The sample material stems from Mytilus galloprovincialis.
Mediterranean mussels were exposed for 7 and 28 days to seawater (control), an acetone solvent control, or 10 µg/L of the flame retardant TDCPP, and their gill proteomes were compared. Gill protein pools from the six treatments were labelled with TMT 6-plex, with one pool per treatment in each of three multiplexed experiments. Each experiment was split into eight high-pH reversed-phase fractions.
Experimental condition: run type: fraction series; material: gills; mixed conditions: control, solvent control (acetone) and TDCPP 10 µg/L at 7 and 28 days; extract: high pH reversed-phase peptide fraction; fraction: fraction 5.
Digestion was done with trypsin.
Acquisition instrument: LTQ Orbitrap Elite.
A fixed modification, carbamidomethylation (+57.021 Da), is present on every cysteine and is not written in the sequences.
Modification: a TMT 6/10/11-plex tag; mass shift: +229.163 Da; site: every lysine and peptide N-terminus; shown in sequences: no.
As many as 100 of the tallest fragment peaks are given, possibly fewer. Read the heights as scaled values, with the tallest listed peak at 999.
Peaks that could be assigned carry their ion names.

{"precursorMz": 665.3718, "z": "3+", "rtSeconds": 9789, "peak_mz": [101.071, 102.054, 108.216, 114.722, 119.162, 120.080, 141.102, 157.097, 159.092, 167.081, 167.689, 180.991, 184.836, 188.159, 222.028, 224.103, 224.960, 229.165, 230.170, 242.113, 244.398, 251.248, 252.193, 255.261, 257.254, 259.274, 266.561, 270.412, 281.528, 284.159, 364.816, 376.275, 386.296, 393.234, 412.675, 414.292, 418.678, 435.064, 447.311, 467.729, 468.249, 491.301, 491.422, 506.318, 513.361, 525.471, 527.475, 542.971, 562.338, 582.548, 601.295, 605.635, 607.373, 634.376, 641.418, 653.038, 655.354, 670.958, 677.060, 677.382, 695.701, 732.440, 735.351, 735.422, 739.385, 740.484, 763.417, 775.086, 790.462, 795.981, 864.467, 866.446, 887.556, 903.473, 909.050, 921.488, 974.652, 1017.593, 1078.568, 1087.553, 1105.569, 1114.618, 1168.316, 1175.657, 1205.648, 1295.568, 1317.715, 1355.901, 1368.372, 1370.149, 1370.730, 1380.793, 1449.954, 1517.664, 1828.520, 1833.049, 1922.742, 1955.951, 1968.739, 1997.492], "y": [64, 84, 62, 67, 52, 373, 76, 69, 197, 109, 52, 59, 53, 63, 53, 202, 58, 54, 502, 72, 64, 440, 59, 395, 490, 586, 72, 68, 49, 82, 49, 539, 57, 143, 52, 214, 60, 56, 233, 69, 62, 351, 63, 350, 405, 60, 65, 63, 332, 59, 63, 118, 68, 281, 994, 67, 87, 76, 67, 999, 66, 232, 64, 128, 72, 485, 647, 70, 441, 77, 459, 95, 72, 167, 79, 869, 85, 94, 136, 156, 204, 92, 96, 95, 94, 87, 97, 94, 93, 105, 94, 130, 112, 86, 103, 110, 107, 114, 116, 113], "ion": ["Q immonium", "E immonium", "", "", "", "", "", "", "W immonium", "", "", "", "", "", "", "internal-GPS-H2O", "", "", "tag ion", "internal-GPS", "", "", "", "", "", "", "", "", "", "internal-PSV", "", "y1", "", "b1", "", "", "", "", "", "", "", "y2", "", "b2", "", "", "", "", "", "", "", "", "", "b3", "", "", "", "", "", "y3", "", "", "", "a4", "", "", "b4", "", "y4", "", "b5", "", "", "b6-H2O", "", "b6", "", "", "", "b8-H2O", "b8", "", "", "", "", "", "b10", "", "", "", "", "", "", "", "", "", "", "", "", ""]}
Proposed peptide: YLQETGPSVLWDK
ID confidence: 0.99
Alternatives: none
Modifications: only the fixed ones | Elemental formula: C87[13C]8H146N18[15N]2O26 | Monoisotopic mass: 1993.0926 Da | Share of listed intensity explained: 41% | Cleavages seen: 11 of 12 | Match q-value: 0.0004 | Order not fixed by the main ion series: P7-S8